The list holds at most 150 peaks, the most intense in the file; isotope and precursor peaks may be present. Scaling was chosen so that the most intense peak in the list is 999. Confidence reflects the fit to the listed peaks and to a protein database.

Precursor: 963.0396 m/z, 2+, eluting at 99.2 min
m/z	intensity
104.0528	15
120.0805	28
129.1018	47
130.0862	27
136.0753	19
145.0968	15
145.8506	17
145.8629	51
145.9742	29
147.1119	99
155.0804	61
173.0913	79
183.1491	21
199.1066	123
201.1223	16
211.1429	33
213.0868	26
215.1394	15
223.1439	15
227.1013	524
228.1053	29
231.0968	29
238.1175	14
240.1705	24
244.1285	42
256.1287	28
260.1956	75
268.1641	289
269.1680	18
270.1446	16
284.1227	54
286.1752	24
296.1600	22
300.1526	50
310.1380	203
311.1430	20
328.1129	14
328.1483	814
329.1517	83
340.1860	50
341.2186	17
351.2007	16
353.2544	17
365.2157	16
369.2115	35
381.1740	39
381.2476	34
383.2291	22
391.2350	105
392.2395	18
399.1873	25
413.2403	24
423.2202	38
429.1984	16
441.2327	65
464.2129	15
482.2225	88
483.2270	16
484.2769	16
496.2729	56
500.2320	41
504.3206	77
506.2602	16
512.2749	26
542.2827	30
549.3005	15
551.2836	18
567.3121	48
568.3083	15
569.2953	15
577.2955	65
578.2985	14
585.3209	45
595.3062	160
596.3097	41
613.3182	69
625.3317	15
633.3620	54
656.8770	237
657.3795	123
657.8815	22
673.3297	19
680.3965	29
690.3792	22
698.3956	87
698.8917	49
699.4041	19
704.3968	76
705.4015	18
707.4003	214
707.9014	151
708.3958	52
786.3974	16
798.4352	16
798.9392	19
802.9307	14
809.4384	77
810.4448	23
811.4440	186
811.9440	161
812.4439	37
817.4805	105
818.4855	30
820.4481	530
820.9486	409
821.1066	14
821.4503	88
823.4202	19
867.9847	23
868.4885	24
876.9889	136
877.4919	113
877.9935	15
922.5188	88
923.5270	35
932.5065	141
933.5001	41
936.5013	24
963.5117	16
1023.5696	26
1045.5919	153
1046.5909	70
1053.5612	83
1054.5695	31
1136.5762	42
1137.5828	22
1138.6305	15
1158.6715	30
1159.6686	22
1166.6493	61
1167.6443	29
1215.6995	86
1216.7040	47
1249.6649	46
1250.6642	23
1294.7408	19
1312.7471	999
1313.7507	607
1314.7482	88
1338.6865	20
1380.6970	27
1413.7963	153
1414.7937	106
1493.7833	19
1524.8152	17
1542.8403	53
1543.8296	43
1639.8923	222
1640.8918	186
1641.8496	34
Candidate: ATLPETPGLLDLAEIMIK (prob. 0.99)
PTMs: none
Theoretical neutral mass: 1924.0591 Da
Share of listed intensity explained: 84%
Bonds covered: 16 of 17
Neutral mass: 1924.065 Da
Stretches of unproven order: A1-T2
Fragment assignments:
- y12, 1312.7471
- int(PET), 328.1483
- y12+i, 1313.7507
- y15^2, 820.4481
- int(PE), 227.1013
- y15^2+i, 820.9486
- b3-H2O, 268.1641
- y12^2, 656.8770
- y15, 1639.8923
- y13^2, 707.4003
- int(PET-H2O), 310.1380
- y15+i, 1640.8918
- y15-H2O^2, 811.4440
- y15-H2O^2+i, 811.9440
- b6-H2O, 595.3062
- y9, 1045.5919
- y13, 1413.7963
- y13^2+i, 707.9014
- y8, 932.5065
- y16^2, 876.9889
- y12^2+i, 657.3795
- int(TP), 199.1066
- y16^2+i, 877.4919
- y13+i, 1414.7937
- y7, 817.4805
- y3, 391.2350
- y1, 147.1119
- int(PETPG), 482.2225
- y15^2+2i, 821.4503
- y12+2i, 1314.7482
- y13-H2O^2, 698.3956
- y11, 1215.6995
- int(PET)+i, 329.1517
- b2, 173.0913
- y4, 504.3206
- y6, 704.3968
- y2, 260.1956
- y9+i, 1046.5909
- b6, 613.3182
- int(TLPE), 441.2327
- b2-H2O, 155.0804
- int(PGLLD), 496.2729
- y5, 633.3620
- y14, 1542.8403
- int(LPE), 340.1860
- int(DLA), 300.1526
- y13-H2O^2+i, 698.8917
- y11+i, 1216.7040
- y1-H2O, 129.1018
- a6, 585.3209
- b6-H2O+i, 596.3097
- y15-H2O^2+2i, 812.4439
- int(TPGL), 369.2115
- int(PGLL), 381.2476
- int(LP), 211.1429
- y10, 1158.6715
- y7+i, 818.4855
- int(ET), 231.0968
- int(PE)+i, 228.1053
- int(TPG), 256.1287
- y1-NH3, 130.0862
- int(ET-H2O), 213.0868
- b5, 512.2749
- y16-H2O^2+i, 868.4885
- int(LDLA), 413.2403
- b3, 286.1752
- y16-H2O^2, 867.9847
- y10+i, 1159.6686
- y12^2+2i, 657.8815
- b4, 383.2291
- int(LP-CO), 183.1491
- int(PET-H2O)+i, 311.1430
- y12-H2O, 1294.7408
- y6+i, 705.4015
- b3-H2O+i, 269.1680
- y3+i, 392.2395
- y14-H2O, 1524.8152
- int(DLAE), 429.1984
- int(PETPG)+i, 483.2270
- b4-H2O, 365.2157
- a5, 484.2769
- int(TL), 215.1394
- y16^2+2i, 877.9935
- a2, 145.0968
- imm. M, 104.0528
- int(TPG-H2O), 238.1175

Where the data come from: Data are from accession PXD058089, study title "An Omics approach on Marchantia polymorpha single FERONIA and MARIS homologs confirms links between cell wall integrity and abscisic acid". In terms of species, the sample is from Marchantia polymorpha. Sample conditions: run type: fraction series; material: thallus with rhizoids; pooled conditions: Tak-1, Tak-2, Mpfer-1, Mpmri-1; extract: strong cation exchange fractionation; fraction: SCX fraction 8. Protein digestion was performed with trypsin. MS/MS on Q Exactive Plus, fragmentation by HCD.